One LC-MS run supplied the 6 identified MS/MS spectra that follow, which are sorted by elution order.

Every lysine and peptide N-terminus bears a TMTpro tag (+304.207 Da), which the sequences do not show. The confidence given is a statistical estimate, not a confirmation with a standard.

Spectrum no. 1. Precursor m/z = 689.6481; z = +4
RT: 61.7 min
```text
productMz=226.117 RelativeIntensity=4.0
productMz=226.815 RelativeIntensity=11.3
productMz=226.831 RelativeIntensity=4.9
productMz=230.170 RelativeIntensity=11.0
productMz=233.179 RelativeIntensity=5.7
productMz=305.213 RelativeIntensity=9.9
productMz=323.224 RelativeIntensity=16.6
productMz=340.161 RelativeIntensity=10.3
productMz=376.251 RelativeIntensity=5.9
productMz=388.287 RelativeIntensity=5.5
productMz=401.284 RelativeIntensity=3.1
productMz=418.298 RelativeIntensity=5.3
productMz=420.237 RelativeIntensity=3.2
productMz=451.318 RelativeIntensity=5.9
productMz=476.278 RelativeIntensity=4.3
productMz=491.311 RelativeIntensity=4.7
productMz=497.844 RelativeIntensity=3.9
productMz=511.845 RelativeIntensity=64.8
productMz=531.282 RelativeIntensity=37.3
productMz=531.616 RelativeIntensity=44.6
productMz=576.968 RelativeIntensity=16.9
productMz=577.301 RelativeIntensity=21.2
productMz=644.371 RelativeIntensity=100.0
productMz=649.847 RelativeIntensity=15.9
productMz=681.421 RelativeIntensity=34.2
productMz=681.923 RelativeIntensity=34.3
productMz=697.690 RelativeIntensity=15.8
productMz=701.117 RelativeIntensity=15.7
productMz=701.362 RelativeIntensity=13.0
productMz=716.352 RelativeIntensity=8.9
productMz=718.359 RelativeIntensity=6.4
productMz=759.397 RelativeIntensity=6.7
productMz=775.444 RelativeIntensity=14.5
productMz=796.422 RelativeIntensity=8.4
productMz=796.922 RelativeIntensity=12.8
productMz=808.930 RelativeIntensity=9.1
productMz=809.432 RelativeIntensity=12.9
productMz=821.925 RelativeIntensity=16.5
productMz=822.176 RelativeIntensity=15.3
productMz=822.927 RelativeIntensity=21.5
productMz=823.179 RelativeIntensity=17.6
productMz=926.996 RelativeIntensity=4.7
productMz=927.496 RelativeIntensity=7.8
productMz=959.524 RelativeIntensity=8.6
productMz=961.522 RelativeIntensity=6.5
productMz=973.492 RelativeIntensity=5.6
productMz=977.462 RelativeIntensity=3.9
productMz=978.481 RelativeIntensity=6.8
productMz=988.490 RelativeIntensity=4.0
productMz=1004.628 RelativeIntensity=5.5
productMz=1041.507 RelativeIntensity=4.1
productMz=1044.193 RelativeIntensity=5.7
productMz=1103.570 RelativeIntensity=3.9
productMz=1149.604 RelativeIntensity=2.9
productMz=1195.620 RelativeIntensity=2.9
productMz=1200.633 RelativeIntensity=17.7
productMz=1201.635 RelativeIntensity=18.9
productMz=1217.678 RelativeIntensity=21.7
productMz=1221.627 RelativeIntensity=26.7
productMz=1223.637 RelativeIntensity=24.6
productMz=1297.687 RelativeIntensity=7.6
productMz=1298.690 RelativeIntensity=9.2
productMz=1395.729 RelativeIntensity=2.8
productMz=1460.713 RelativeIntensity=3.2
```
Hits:
* SVVKPQNPPPAQEPNYLLR (highly likely)
Theoretical neutral mass: 2754.5678 Da
Interpreted peaks:
401.284: y3+
775.444: y6+
1200.633: y10+
1297.687: y11+
491.311: b2+
511.845: b4++
681.421: b7++
305.213: cleaved tag
681.923: b7++ M+1
1201.635: y10+ M+1
1298.690: y11+ M+1

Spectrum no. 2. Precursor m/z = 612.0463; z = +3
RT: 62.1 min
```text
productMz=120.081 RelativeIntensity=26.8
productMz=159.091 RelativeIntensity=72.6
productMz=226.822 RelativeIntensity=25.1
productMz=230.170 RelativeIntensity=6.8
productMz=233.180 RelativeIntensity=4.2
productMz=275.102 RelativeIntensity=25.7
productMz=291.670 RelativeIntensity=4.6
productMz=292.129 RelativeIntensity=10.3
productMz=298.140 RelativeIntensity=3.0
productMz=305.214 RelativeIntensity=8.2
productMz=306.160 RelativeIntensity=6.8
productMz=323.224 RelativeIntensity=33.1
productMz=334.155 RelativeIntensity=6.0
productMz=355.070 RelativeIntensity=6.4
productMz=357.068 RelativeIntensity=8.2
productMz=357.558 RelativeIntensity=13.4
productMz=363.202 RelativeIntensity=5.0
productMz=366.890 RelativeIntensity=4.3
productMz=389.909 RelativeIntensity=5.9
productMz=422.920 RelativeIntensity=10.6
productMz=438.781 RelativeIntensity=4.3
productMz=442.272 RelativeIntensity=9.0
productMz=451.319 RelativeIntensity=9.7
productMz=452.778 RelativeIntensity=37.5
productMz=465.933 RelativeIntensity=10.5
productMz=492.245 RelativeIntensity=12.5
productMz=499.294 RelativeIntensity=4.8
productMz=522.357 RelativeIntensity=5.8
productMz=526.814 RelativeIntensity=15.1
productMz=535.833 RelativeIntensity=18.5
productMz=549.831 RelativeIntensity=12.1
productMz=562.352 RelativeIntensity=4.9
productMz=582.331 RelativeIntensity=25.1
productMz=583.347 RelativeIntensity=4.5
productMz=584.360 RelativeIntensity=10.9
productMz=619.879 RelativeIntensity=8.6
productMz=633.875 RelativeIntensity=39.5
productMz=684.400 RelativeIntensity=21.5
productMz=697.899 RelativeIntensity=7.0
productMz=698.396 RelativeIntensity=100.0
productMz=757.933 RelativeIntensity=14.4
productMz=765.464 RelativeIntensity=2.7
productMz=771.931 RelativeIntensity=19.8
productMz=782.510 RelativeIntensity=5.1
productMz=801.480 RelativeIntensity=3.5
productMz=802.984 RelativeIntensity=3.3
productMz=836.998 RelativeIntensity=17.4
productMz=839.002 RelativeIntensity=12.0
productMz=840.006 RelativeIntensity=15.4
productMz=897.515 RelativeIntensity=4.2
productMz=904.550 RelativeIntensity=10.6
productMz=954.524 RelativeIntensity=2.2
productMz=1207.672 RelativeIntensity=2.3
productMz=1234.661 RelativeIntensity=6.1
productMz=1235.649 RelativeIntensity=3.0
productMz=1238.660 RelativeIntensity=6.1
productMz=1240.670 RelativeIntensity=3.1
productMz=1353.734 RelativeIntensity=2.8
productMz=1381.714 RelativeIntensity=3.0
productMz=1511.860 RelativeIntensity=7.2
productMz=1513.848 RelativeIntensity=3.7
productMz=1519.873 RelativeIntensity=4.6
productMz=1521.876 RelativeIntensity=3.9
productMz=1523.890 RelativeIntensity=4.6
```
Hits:
* KEADIFAK (highly likely)
Theoretical neutral mass: 1833.1182 Da
Interpreted peaks:
451.319: y1+
522.357: y2+
782.510: y4+
526.814: b4++
583.347: b5++
120.081: imm. F
305.214: cleaved tag

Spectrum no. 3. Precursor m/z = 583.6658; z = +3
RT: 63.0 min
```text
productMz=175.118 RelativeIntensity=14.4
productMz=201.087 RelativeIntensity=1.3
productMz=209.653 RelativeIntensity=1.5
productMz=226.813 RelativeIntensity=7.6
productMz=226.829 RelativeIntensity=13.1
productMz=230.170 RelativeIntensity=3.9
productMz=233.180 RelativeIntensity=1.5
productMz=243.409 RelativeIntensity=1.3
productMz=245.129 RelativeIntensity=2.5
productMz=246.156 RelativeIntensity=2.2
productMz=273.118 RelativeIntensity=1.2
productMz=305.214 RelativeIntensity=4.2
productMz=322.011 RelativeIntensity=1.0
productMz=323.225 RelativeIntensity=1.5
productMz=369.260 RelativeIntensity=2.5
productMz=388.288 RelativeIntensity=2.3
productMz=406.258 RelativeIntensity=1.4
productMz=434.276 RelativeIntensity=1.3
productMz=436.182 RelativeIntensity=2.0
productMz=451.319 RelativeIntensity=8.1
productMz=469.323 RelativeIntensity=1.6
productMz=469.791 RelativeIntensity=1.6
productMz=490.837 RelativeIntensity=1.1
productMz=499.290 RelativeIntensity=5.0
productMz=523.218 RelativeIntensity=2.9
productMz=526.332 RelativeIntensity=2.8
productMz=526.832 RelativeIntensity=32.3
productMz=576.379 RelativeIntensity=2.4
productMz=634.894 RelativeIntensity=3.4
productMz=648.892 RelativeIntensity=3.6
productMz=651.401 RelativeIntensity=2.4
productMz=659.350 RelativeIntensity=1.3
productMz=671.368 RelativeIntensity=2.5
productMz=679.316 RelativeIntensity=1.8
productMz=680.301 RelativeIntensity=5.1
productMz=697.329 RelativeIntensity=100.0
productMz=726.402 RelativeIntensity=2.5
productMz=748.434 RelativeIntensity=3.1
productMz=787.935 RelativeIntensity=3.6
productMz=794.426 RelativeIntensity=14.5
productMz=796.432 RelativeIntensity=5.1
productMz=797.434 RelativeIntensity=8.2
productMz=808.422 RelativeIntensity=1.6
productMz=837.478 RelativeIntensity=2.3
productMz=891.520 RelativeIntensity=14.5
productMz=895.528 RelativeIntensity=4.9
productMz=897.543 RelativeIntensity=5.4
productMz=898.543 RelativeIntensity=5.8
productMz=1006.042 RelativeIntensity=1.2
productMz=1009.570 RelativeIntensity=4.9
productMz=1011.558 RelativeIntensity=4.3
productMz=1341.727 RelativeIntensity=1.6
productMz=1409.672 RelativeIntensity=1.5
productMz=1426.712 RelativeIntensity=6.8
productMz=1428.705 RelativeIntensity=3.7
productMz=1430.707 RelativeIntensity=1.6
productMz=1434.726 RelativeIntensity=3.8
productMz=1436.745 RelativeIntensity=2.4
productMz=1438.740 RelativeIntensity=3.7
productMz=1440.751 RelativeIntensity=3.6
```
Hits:
* KSLDPFYDR (highly likely)
Theoretical neutral mass: 1747.9754 Da
Interpreted peaks:
175.118: y1+
697.329: y5+
369.260: b1++
469.323: b3++
526.832: b4++
648.892: b6++
787.935: b8++
273.118: y2-NH3+
436.182: y3-NH3+
679.316: y5-H2O+
680.301: y5-NH3+
245.129: int PF
523.218: int DPFY
305.214: cleaved tag

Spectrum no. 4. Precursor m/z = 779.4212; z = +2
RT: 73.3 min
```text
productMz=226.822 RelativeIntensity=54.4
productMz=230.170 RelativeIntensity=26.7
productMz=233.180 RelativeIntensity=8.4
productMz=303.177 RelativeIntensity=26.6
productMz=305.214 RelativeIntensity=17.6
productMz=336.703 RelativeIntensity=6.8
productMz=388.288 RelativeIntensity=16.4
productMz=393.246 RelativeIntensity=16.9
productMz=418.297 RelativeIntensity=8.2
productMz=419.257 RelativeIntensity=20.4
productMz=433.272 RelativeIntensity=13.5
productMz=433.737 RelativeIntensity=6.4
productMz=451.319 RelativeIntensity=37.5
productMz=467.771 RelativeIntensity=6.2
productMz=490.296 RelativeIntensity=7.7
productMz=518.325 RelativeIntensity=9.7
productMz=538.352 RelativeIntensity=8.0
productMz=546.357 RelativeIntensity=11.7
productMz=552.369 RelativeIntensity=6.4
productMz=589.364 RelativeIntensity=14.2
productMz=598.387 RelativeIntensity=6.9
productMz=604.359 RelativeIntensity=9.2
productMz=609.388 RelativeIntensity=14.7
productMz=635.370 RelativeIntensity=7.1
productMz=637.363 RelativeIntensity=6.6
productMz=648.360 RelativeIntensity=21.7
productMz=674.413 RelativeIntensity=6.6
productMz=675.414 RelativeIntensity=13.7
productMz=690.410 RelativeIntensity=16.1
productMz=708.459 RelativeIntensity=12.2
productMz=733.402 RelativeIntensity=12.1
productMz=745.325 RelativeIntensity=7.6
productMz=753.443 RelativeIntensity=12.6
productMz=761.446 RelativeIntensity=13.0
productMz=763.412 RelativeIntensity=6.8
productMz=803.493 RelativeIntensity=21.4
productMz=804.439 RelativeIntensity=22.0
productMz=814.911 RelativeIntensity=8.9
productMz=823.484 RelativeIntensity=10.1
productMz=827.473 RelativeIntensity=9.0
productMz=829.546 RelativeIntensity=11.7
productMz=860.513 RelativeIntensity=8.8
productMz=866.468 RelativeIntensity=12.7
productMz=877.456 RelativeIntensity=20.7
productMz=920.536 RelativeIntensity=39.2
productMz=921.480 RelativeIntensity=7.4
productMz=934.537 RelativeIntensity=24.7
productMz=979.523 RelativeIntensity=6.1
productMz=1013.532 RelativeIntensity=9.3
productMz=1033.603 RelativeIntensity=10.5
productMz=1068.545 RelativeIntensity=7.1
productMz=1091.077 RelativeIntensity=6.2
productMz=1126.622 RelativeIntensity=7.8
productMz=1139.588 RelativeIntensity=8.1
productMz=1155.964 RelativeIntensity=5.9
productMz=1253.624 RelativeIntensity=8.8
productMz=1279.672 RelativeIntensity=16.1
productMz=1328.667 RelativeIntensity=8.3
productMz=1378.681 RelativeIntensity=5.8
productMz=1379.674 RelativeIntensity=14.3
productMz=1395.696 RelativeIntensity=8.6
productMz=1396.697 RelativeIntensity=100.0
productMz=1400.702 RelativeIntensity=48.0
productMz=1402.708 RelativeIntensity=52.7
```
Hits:
* NAFSAAFLEQR (highly likely)
Theoretical neutral mass: 1556.8272 Da
Interpreted peaks:
303.177: y2+
763.412: y6+
921.480: y8+
1068.545: y9+
1139.588: y10+
419.257: b1+
490.296: b2+
637.363: b3+
866.468: b6+
1013.532: b7+
1126.622: b8+
305.214: cleaved tag
Likely interfering peptide: NVATLMVMDHPDVGTK, 3+, precursor 779.42. Ions: y1+ 451.319, b2+ 518.325, y2+ 552.369, b3+ 589.364, y3+ 609.388, b4+ 690.410, y4+ 708.459, b5+ 803.493, y5+ 823.484, y6+ 920.536, b6+ 934.537, b7+ 1033.603, b9+ 1279.672

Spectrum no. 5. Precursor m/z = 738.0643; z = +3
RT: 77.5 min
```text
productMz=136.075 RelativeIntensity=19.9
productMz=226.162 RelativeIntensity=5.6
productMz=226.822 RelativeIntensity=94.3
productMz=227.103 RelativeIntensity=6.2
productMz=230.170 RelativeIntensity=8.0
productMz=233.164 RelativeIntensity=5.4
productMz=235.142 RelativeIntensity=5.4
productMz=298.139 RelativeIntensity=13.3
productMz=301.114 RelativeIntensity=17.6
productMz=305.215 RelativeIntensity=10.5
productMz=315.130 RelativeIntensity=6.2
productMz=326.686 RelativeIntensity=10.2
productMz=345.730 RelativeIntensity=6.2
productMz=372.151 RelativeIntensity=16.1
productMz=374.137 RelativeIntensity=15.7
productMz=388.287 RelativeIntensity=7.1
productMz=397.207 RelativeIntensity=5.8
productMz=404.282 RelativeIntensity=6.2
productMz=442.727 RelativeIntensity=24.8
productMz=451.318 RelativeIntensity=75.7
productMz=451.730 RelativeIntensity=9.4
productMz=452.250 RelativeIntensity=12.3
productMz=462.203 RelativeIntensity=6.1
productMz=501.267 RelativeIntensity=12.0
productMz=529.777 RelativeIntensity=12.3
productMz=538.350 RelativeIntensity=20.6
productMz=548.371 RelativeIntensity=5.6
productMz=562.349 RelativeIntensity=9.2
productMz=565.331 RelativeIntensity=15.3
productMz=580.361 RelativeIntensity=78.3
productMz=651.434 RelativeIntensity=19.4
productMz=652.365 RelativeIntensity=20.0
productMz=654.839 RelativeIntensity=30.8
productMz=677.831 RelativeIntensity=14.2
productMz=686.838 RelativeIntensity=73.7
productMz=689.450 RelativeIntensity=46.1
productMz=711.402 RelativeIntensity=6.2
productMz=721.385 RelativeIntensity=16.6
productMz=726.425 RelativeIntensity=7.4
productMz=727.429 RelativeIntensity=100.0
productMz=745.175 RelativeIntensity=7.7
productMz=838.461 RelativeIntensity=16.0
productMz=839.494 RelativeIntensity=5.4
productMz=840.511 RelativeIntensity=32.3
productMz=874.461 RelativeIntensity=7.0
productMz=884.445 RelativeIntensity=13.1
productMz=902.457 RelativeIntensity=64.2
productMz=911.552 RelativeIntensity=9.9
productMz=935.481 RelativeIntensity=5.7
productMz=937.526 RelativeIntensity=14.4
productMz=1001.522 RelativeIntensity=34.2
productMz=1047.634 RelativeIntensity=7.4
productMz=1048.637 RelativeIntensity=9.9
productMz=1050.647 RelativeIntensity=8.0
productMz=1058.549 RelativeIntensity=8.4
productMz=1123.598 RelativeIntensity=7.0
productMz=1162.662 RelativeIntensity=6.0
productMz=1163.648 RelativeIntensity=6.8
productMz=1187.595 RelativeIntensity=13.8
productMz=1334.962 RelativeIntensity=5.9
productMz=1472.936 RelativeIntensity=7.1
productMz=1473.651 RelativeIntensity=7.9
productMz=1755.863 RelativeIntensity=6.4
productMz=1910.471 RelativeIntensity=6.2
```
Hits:
* M(ox)ISSYVGENALFEK (almost certain)
Theoretical neutral mass: 2211.1743 Da
Interpreted peaks:
451.318: y1+
226.162: y1++
580.361: y2+
727.429: y3+
840.511: y4+
911.552: y5+
452.250: b1+
565.331: b2+
652.365: b3+
902.457: b5+
1001.522: b6+
1058.549: b7+
1187.595: b8+
562.349: y2-H2O+
721.385: b4-H2O+
838.461: b5-CH4SO+
884.445: b5-H2O+
937.526: b6-CH4SO+
1123.598: b8-CH4SO+
874.461: a5+
301.114: int GEN
315.130: int ENA
372.151: int GENA
136.075: imm. Y
305.215: cleaved tag

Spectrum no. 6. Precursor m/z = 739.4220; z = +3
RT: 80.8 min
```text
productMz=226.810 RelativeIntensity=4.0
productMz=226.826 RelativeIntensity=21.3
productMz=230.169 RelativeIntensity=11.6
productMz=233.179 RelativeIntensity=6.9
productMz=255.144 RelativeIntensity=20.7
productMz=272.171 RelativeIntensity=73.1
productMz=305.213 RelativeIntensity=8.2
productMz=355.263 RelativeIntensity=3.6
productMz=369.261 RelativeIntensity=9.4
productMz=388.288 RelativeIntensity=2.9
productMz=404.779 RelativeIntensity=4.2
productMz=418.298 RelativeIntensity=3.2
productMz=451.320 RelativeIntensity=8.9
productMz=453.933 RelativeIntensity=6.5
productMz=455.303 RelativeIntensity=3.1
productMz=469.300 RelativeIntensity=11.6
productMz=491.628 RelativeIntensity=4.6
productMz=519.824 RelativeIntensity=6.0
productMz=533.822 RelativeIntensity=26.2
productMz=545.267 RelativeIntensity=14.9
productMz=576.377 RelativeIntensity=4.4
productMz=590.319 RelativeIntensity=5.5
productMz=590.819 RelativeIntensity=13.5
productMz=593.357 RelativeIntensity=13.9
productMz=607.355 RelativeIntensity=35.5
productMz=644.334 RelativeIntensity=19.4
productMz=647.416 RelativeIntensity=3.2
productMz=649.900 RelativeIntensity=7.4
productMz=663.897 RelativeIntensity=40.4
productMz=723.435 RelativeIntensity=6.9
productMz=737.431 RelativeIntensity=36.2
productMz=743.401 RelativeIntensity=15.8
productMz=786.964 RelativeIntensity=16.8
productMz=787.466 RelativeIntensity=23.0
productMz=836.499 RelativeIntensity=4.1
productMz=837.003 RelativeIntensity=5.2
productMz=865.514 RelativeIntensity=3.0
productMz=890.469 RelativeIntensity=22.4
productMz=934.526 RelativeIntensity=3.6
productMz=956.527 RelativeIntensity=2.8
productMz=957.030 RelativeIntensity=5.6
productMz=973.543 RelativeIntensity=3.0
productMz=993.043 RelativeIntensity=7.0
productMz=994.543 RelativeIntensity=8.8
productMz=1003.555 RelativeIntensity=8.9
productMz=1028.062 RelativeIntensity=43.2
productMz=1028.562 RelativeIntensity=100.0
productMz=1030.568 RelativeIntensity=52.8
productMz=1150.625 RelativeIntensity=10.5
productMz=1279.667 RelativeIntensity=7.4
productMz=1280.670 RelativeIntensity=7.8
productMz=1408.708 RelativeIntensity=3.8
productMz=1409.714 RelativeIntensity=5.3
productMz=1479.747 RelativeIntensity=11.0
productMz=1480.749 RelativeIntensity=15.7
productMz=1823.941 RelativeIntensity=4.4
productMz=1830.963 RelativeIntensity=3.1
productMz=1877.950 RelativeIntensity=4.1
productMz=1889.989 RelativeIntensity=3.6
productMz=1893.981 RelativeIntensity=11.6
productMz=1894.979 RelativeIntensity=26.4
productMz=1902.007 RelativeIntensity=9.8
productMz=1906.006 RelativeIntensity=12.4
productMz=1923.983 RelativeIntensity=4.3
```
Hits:
* KAEEFLFVVGSEPR (almost certain)
Theoretical neutral mass: 2215.2498 Da
Interpreted peaks:
272.171: y2+
545.267: y5+
644.334: y6+
743.401: y7+
890.469: y8+
1003.555: y9+
1150.625: y10+
1279.667: y11+
1408.708: y12+
1479.747: y13+
369.261: b1++
404.779: b2++
469.300: b3++
533.822: b4++
607.355: b5++
663.897: b6++
737.431: b7++
786.964: b8++
836.499: b9++
255.144: y2-NH3+
305.213: cleaved tag
787.466: b8++ M+1
837.003: b9++ M+1
1280.670: y11+ M+1
1409.714: y12+ M+1
1480.749: y13+ M+1

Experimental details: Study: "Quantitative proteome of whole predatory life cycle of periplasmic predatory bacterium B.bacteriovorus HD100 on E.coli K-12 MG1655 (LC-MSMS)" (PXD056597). The sample was sourced from Bdellovibrio bacteriovorus HD100. Experimental condition: strain: HD100 and K-12 MG1655; material: cell pellet; genotype: wild type; medium: Ca/HEPES buffer. Enzyme used for proteolysis: trypsin. The instrument was Orbitrap Fusion Lumos.